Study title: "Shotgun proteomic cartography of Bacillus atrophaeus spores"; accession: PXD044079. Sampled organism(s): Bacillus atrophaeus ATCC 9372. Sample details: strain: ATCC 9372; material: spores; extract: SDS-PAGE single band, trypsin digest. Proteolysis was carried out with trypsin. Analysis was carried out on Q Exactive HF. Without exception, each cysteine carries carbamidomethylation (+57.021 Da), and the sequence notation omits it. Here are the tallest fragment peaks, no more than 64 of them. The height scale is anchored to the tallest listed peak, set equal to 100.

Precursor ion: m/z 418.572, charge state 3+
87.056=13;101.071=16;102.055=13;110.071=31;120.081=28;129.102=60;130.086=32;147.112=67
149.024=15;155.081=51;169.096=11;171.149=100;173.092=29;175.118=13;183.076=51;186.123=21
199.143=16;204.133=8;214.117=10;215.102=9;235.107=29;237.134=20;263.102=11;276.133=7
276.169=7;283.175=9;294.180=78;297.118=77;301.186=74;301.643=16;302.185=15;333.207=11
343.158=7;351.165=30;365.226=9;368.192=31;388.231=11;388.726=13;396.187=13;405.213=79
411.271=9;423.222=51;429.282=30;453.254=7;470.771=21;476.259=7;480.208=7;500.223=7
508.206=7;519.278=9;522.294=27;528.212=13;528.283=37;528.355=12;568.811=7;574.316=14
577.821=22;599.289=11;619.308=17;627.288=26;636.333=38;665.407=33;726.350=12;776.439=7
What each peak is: {"y1": 147.112, "y2": 204.133, "y3": 301.186, "y4": 429.282, "y6": 665.407, "y6++": 333.207, "y8++": 470.771, "y9++": 528.283, "y10++": 577.821, "b2": 199.143, "b6": 726.350, "y1-H2O": 129.102, "y1-NH3": 130.086, "y2-H2O": 186.123, "y3-H2O": 283.175, "y4-H2O": 411.271, "y7-NH3": 776.439, "y7-NH3++": 388.726, "y9-H2O++": 519.278, "y10-H2O++": 568.811, "a2": 171.149, "HVK internal": 365.226, "imm. Q": 101.071, "imm. H": 110.071, "imm. F": 120.081}
Likeliest peptide: VVDFQHVKPGK
Match probability: 99%
PTMs: none
Chemical formula: C58H92N16O15
Theoretical neutral mass: 1252.6928 Da
Intensity explained: 43%
Bond coverage: 9 of 10
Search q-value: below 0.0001
Source protein: Elongation factor P (efp, A0ABM5LYV7)
Position in protein: 22-32
Taxon: Bacillus atrophaeus
Measured neutral mass: 1252.694 Da
Order taken from the database: F4-Q5